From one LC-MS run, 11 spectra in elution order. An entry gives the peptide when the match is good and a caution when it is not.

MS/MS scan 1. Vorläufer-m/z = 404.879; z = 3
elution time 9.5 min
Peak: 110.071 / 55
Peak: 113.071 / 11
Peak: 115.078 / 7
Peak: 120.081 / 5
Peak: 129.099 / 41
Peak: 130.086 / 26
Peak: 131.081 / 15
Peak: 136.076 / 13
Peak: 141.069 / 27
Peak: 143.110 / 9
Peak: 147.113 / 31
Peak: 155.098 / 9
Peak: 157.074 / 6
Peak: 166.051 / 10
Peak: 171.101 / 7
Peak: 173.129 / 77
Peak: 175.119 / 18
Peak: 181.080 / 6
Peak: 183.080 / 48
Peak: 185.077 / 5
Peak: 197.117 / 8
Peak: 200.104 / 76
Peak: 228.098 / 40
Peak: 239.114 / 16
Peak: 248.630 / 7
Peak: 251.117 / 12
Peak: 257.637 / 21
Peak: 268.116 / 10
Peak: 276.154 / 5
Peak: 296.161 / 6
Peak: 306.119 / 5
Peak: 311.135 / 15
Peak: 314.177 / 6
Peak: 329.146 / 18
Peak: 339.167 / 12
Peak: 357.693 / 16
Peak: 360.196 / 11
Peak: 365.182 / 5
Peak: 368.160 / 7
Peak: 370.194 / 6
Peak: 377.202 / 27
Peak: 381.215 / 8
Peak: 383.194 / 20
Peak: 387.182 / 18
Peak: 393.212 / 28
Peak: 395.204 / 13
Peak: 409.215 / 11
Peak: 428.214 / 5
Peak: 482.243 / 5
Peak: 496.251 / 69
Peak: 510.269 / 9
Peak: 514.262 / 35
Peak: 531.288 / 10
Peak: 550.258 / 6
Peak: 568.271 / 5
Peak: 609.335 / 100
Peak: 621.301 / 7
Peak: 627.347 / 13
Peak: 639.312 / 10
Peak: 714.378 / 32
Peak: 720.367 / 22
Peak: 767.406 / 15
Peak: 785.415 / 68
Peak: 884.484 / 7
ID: [Delta:H(2)C(2)]-SNTVASLHTEK
Probability correct: 85%
Modified residues: an acetaldehyde adduct on the N-terminus; Cleavages seen: 9 of 10; Measured neutral mass: 1211.615 Da; Order taken from the database: S1-N2
Annotated peaks:
110.071 → immonium H
130.086 → y1-17
147.113 → y1
200.104 → a2
228.098 → b2
239.114 → int(HT)
248.630 → y4-18^2
257.637 → y4^2
276.154 → y2
311.135 → b3-18
314.177 → y5^2
329.146 → b3
357.693 → y6^2
377.202 → y3
393.212 → y7^2
428.214 → b4
496.251 → y4-18
514.262 → y4
568.271 → b6-18
609.335 → y5-18
627.347 → y5
714.378 → y6
767.406 → y7-18
785.415 → y7
884.484 → y8

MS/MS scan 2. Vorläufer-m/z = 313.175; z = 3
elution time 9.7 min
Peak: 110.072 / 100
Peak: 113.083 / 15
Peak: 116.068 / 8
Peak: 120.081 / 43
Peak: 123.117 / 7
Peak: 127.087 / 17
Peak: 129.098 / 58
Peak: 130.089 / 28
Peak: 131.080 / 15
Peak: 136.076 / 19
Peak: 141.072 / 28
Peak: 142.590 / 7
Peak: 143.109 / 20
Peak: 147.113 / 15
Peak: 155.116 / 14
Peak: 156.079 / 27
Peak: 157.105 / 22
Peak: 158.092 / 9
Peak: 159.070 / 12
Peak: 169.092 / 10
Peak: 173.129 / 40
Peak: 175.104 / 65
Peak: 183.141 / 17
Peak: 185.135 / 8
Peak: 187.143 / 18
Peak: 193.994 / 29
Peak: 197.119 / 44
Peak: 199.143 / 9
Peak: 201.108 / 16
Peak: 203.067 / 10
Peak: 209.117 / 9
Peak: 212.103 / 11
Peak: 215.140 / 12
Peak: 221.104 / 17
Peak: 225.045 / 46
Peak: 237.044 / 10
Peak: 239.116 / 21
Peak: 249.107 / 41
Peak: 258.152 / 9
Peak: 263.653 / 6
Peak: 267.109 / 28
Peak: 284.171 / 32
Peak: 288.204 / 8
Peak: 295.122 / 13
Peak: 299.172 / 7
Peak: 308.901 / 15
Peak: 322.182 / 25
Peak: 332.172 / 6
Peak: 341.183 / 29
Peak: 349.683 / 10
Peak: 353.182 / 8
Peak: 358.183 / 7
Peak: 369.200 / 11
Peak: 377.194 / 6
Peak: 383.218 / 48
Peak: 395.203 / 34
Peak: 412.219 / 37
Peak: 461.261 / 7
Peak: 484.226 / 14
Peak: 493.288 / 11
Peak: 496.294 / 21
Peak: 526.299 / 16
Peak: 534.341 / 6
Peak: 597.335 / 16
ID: SIS[Dehydrated]AALEHK
Probability correct: 80%
Next best: S[Dehydrated]ISAALEHK, 10%
Measured neutral mass: 936.503 Da
Annotated peaks, taking the likeliest candidate:
110.072 → immonium H
142.590 → y2^2
147.113 → y1
173.129 → a2
212.103 → int(S[Dehydrated]AA)
263.653 → y4^2
284.171 → y2
299.172 → y5^2
341.183 → b4
369.200 → y7^2
395.203 → y3-18
412.219 → b5
526.299 → y4
597.335 → y5

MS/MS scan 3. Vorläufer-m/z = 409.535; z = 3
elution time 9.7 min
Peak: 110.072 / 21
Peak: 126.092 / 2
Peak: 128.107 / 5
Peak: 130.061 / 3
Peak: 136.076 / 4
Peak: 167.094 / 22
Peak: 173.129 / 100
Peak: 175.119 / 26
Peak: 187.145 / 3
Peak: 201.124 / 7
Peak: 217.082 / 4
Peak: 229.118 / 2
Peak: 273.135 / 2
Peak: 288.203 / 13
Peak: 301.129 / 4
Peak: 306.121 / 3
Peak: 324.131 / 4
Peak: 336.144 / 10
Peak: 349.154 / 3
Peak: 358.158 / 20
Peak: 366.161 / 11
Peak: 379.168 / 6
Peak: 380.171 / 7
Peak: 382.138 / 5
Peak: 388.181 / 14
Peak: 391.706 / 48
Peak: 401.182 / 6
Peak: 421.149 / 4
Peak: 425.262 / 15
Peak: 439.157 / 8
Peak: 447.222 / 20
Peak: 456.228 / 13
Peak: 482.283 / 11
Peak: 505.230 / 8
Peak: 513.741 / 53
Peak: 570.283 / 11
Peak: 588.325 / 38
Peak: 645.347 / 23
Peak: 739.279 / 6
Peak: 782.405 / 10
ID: SLDEH[Carbamidomethyl]YHIR
Probability correct: 45%
Next best: SLDEHYH[Carbamidomethyl]IR, 30%
Measured neutral mass: 1225.583 Da
Annotated peaks, taking the likeliest candidate:
110.072 → immonium H
136.076 → immonium Y
173.129 → a2
175.119 → y1
201.124 → b2
229.118 → int(LD)
273.135 → int(YH-28)
288.203 → y2
301.129 → int(YH)
306.121 → int(EH[Carbamidomethyl]-18)
324.131 → int(EH[Carbamidomethyl])
358.158 → int(LDE)
391.706 → y5^2
421.149 → int(DEH[Carbamidomethyl]-18)
425.262 → y3
439.157 → int(DEH[Carbamidomethyl])
447.222 → y6-18^2
456.228 → y6^2
505.230 → y7-17^2
513.741 → y7^2
570.283 → y8^2
588.325 → y4
782.405 → y5

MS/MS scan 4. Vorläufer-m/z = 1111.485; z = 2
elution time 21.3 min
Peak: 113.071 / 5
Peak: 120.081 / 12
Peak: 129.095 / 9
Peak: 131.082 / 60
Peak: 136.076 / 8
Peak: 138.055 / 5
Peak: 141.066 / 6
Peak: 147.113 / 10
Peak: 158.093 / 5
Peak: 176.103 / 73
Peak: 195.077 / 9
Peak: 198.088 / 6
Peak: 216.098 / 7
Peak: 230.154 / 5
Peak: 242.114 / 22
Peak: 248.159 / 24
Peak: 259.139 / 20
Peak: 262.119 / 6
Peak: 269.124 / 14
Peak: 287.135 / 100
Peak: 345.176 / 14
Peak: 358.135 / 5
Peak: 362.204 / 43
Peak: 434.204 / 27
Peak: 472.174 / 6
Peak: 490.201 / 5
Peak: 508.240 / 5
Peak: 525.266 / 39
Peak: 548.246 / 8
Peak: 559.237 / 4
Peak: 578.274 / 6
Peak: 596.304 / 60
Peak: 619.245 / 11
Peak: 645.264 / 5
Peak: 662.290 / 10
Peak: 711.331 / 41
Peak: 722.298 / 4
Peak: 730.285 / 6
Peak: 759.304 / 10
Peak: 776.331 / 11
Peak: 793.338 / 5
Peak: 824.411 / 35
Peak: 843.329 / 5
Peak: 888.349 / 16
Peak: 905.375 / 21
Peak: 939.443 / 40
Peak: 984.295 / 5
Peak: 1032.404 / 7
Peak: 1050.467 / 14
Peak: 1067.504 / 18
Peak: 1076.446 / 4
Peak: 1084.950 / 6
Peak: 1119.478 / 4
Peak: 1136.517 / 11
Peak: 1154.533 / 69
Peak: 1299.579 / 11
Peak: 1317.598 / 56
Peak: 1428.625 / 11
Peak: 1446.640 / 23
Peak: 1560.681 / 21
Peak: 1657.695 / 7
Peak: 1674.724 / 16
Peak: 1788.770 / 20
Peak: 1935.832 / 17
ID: [Carbamidomethyl]-TQFNNNEYSQDLDAYNTK
Probability correct: 40%
Measured neutral mass: 2220.955 Da
Annotated peaks:
120.081 → immonium F
131.082 → a1
136.076 → immonium Y
147.113 → y1
198.088 → int(SQ-18)
216.098 → int(SQ)
248.159 → y2
259.139 → a2
262.119 → int(FN)
269.124 → b2-18
287.135 → b2
345.176 → y3-17
358.135 → int(NNE)
362.204 → y3
434.204 → b3
490.201 → int(FNNN)
508.240 → y4-17
525.266 → y4
548.246 → b4
596.304 → y5
645.264 → b5-17
662.290 → b5
711.331 → y6
759.304 → b6-17
776.331 → b6
824.411 → y7
888.349 → b7-17
905.375 → b7
939.443 → y8
1050.467 → y9-17
1067.504 → y9
1136.517 → y10-18
1154.533 → y10
1299.579 → y11-18
1317.598 → y11
1428.625 → y12-18
1446.640 → y12
1560.681 → y13
1657.695 → y14-17
1674.724 → y14
1788.770 → y15
1935.832 → y16

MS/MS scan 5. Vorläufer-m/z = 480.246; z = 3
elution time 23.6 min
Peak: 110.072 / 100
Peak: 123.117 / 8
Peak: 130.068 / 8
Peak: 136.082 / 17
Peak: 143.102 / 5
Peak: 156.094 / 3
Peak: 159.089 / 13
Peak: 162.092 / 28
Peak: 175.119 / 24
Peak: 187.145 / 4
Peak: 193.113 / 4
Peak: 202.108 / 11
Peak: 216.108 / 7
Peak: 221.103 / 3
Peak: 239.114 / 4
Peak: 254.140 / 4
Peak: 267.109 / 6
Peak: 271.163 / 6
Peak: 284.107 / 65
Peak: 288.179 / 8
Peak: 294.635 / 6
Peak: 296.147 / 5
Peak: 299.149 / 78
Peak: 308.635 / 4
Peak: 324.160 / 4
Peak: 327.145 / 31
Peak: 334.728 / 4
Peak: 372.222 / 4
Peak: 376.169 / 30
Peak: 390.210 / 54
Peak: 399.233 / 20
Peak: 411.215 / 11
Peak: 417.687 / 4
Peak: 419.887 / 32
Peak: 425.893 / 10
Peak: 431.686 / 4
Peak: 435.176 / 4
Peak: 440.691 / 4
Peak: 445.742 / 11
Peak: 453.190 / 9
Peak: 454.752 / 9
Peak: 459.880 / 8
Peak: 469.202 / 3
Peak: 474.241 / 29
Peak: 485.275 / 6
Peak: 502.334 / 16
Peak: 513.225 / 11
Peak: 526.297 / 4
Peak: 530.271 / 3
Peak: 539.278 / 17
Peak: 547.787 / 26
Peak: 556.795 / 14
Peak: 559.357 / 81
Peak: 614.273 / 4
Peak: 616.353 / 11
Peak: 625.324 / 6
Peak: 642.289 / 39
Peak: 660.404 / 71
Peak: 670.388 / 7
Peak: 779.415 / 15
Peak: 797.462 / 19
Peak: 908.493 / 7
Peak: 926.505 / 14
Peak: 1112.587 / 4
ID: [Delta:H(2)C(2)]-YHWEHTGLTLR
Probability correct: 85%
Modified residues: an acetaldehyde adduct on the N-terminus; Cleavages seen: 8 of 10; Measured neutral mass: 1437.716 Da; Order taken from the database: L8-L10
Annotated peaks:
110.072 → immonium H
159.089 → immonium W
162.092 → a1
175.119 → y1
221.103 → int(HT-18)
239.114 → int(HT)
267.109 → int(EH)
299.149 → a2
327.145 → b2
372.222 → y3-17
399.233 → y7^2
431.686 → b6-18^2
435.176 → int(HWE-18)
440.691 → b6^2
453.190 → int(HWE)
454.752 → y8-18^2
469.202 → b7^2
474.241 → parent-18^3
502.334 → y4
513.225 → b3
547.787 → y9-18^2
556.795 → y9^2
559.357 → y5
625.324 → y10^2
660.404 → y6
797.462 → y7
908.493 → y8-18
926.505 → y8
1112.587 → y9

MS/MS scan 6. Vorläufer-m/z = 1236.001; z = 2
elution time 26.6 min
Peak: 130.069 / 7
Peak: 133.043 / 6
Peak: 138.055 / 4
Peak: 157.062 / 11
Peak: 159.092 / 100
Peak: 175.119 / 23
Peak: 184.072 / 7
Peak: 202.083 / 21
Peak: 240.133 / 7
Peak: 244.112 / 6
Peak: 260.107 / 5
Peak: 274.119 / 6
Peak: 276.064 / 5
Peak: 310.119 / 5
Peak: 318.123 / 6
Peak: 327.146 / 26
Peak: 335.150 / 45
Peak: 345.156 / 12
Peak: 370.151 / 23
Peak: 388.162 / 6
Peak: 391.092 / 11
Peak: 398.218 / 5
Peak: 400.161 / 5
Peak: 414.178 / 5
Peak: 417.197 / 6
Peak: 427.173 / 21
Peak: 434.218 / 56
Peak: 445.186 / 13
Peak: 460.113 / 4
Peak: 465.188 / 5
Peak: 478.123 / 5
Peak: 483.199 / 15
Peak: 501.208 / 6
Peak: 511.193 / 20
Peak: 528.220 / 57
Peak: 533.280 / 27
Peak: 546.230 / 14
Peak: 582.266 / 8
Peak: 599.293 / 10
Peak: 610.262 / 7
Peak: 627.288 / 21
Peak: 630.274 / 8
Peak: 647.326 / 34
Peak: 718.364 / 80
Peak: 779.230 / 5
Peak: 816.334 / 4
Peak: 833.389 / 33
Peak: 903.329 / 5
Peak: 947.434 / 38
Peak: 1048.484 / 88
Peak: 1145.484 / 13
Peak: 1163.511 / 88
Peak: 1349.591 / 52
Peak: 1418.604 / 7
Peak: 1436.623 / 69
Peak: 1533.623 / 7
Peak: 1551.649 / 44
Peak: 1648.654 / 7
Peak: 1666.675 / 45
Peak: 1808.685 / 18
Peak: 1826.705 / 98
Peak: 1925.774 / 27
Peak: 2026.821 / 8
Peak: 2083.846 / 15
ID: [Carbamidomethyl]-GSWGTVC[Carbamidomethyl]DDSWDTNDANVVC[Carbamidomethyl]R
Probability correct: 60%
Measured neutral mass: 2469.987 Da
Annotated peaks:
133.043 → immonium C(cam)
159.092 → immonium W
175.119 → y1
184.072 → b2-18
202.083 → b2
260.107 → int(VC[Carbamidomethyl])
274.119 → int(SW)
276.064 → int(C[Carbamidomethyl]D)
318.123 → y2-17
327.146 → int(WGT-18)
335.150 → y2
345.156 → int(WGT)
370.151 → b3-18
388.162 → b3
391.092 → int(C[Carbamidomethyl]DD)
427.173 → b4-18
434.218 → y3
445.186 → b4
478.123 → int(C[Carbamidomethyl]DDS)
528.220 → b5-18
546.230 → b5
627.288 → b6-18
647.326 → y5
718.364 → y6
833.389 → y7
947.434 → y8
1048.484 → y9
1163.511 → y10
1349.591 → y11
1418.604 → y12-18
1436.623 → y12
1551.649 → y13
1648.654 → y14-18
1666.675 → y14
1808.685 → y15-18
1826.705 → y15
1925.774 → y16
2026.821 → y17
2083.846 → y18

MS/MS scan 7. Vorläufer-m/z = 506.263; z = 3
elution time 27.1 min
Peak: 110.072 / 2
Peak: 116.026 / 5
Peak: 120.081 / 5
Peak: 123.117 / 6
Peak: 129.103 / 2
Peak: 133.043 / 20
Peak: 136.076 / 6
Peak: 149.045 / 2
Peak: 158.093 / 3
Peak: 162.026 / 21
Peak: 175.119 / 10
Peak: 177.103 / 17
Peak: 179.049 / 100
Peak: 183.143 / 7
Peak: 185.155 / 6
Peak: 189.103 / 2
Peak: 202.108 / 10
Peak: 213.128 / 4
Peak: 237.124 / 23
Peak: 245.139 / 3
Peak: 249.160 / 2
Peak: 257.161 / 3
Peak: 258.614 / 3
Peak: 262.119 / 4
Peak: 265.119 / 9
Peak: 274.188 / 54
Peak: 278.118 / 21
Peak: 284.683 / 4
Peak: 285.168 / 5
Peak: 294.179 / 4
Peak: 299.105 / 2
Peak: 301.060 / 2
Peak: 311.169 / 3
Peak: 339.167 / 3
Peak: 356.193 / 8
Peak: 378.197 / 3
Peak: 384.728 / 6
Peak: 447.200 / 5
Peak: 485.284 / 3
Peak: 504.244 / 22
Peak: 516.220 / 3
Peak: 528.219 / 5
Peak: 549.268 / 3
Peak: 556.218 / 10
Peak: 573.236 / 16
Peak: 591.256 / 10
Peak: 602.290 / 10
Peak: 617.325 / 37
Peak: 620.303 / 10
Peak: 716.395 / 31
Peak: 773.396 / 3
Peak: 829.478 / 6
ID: [Carbamidomethyl]-FGQGSGPIVLDDVR
Probability correct: 70%
Measured neutral mass: 1515.767 Da
Annotated peaks:
120.081 → immonium F
158.093 → y1-17
175.119 → y1
177.103 → a1
257.161 → y2-17
262.119 → b2
274.188 → y2
447.200 → b4
504.244 → y4
516.220 → b5-18
591.256 → b6
617.325 → y5
716.395 → y6
829.478 → y7

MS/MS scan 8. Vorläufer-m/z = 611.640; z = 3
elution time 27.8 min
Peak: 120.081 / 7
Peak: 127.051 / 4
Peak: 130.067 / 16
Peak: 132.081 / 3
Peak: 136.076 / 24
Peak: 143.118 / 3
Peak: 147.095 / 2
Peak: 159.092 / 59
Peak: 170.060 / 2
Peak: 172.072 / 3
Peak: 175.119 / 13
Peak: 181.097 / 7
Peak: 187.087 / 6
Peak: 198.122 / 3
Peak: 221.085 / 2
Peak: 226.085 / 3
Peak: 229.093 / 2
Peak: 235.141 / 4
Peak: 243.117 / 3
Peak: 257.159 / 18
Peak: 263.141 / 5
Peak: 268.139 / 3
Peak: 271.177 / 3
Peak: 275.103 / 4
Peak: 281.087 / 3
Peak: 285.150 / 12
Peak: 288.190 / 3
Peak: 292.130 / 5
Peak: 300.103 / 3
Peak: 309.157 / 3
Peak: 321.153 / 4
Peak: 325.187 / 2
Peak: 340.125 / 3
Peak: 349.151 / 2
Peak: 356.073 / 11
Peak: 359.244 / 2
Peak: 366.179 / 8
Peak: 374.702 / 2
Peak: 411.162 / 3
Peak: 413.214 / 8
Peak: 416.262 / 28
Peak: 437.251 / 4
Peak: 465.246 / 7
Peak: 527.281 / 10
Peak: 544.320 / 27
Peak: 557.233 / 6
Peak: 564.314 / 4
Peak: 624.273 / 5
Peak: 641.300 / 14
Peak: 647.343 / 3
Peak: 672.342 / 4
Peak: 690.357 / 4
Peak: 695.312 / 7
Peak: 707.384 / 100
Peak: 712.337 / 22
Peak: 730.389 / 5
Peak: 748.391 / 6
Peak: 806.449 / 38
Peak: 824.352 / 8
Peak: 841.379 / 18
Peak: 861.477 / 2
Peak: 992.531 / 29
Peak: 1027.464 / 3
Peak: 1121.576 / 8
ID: [Carbamidomethyl]-NLQNNAEWVYQGAIR
Probability correct: 85%
Modified residues: carbamidomethylation on the N-terminus; Cleavages seen: 11 of 14; Measured neutral mass: 1831.898 Da; Order taken from the database: L2-Q3, A13-I14
Annotated peaks:
136.076 → immonium Y
159.092 → immonium W
172.072 → b1
175.119 → y1
229.093 → int(NN)
257.159 → a2
263.141 → int(VY)
271.177 → y2-17
292.130 → int(YQ)
349.151 → int(YQG)
359.244 → y3
413.214 → b3
416.262 → y4
544.320 → y5
624.273 → b5-17
641.300 → b5
690.357 → y6-17
695.312 → b6-17
707.384 → y6
712.337 → b6
806.449 → y7
824.352 → b7-17
841.379 → b7
992.531 → y8
1027.464 → b8
1121.576 → y9

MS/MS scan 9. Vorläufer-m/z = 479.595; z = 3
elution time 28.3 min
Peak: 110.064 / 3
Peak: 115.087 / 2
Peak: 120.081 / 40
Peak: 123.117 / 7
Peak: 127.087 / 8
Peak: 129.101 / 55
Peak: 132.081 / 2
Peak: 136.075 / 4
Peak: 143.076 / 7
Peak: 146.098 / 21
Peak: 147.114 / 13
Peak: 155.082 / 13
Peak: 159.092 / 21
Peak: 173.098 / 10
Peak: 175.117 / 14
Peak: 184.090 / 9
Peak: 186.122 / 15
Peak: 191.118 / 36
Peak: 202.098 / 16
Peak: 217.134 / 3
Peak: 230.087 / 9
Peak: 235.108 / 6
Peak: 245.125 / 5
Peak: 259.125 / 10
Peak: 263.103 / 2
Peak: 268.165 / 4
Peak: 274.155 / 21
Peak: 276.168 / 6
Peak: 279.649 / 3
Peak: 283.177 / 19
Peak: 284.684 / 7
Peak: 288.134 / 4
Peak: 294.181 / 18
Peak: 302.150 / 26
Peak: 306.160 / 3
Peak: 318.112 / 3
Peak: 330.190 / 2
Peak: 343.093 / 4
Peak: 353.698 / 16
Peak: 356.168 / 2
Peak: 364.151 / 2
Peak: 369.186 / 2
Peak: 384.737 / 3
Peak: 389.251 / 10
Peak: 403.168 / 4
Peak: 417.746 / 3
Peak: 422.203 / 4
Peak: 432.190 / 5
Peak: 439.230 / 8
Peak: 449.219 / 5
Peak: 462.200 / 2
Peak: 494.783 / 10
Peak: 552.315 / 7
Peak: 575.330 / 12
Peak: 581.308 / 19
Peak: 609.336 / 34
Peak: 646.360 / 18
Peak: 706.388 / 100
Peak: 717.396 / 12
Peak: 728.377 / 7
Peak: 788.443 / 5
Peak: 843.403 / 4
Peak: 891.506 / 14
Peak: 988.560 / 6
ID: [Delta:H(2)C(2)]-FQFPGKPGIYTR
Probability correct: 80%
Measured neutral mass: 1435.763 Da
Annotated peaks:
120.081 → immonium F
127.087 → int(PG-28)
136.075 → immonium Y
146.098 → a1
155.082 → int(PG)
175.117 → y1
268.165 → int(PGI)
274.155 → a2
276.168 → y2
283.177 → int(PGK)
302.150 → b2
330.190 → y9^3
353.698 → y6^2
417.746 → y7^2
422.203 → y3-17
432.190 → b3-17
439.230 → y3
449.219 → b3
494.783 → y9^2
552.315 → y4
581.308 → b10^2
609.336 → y5
706.388 → y6
891.506 → y8
988.560 → y9

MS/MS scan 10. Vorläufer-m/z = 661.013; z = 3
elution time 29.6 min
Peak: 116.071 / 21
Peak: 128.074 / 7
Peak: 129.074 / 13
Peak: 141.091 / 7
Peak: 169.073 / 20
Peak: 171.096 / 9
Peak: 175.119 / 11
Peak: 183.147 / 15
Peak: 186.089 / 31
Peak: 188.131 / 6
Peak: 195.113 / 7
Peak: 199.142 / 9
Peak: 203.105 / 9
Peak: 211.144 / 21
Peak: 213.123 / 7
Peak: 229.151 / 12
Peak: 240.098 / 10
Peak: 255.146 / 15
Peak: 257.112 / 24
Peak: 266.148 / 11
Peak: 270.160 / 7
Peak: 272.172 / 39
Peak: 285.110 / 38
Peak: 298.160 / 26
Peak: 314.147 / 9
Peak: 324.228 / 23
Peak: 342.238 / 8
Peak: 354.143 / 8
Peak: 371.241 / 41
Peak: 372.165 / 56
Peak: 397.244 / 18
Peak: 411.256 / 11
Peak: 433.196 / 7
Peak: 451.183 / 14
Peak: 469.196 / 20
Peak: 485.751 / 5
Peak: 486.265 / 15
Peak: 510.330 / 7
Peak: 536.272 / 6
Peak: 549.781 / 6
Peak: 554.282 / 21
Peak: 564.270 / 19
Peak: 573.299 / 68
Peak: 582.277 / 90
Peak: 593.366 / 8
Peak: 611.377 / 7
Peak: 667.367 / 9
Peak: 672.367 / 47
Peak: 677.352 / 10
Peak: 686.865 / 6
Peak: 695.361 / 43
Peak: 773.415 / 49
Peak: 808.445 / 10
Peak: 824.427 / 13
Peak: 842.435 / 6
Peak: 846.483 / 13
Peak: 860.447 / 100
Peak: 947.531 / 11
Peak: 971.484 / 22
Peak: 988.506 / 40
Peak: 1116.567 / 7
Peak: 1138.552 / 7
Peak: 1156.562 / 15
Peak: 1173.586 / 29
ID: [Delta:H(2)C(2)]-EESPLLIGQQSTVSDVPR
Probability correct: 90%
Modified residues: an acetaldehyde adduct on the N-terminus; Cleavages seen: 15 of 17; Measured neutral mass: 1980.017 Da; Order taken from the database: E1-E2, S3-P4
Annotated peaks:
175.119 → y1
183.147 → int(PL-28)
186.089 → int(GQ)
211.144 → int(PL)
255.146 → y2-17
257.112 → a2
272.172 → y2
285.110 → b2
314.147 → int(GQQ)
324.228 → int(PLL)
371.241 → y3
451.183 → b4-18
469.196 → b4
485.751 → y9-18^2
486.265 → y4
549.781 → y10-18^2
554.282 → a5
564.270 → b5-18
573.299 → y5
582.277 → b5
667.367 → a6
672.367 → y6
677.352 → b6-18
695.361 → b6
773.415 → y7
808.445 → b7
842.435 → y8-18
860.447 → y8
971.484 → y9-17
988.506 → y9
1116.567 → y10
1156.562 → y11-17
1173.586 → y11

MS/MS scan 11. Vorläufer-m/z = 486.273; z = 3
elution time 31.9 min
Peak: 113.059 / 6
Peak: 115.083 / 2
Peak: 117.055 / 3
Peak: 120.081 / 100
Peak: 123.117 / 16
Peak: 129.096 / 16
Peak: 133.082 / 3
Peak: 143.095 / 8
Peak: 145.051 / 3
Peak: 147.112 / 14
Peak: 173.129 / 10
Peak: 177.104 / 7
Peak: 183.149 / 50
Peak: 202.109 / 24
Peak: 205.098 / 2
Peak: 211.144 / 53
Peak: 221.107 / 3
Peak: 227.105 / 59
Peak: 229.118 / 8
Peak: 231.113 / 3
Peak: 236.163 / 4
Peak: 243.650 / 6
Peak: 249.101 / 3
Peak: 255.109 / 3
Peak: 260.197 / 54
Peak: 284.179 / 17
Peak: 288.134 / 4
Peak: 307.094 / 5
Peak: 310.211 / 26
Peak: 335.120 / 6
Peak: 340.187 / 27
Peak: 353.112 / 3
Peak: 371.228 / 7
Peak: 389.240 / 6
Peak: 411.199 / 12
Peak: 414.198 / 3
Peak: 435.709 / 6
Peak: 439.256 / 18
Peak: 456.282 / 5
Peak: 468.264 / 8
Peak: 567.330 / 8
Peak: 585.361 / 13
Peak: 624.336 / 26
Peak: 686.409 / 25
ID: [Delta:H(2)C(2)]-ALVEQGFTVPEIK
Probability correct: 90%
Modified residues: an acetaldehyde adduct on the N-terminus; Cleavages seen: 10 of 12; Measured neutral mass: 1455.797 Da; Order taken from the database: A1-L2, Q5-G6
Annotated peaks:
120.081 → immonium F
147.112 → y1
177.104 → int(GF-28)
183.149 → a2
205.098 → int(GF)
211.144 → b2
227.105 → int(PE)
229.118 → int(VE)
243.650 → y4^2
260.197 → y2
284.179 → y5-18^2
310.211 → b3
340.187 → int(PEI)
371.228 → y3-18
389.240 → y3
414.198 → int(VEQG)
439.256 → b4
585.361 → y5
624.336 → b6
686.409 → y6

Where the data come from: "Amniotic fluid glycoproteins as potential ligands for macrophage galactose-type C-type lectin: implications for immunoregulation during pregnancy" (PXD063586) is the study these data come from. The sample is from Homo sapiens. Sample details: material: amniotic fluid. Protease for the digest: trypsin. Data were collected on Orbitrap Exploris 480.